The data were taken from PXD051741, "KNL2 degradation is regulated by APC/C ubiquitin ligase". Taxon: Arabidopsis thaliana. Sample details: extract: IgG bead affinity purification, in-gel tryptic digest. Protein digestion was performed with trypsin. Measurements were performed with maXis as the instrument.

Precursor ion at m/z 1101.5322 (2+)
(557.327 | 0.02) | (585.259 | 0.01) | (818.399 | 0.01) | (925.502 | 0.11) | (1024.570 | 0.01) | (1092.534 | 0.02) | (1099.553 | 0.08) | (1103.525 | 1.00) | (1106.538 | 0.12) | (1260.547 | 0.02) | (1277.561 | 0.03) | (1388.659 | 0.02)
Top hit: NGGGEGLDTFETVPEAAPAELK - tentative
Ion assignments: 925.502 = y9, 1277.561 = b13, 1092.534 = prec-H2O++, 1260.547 = b13-NH3, 557.327 = y5, 1024.570 = y10, 585.259 = b7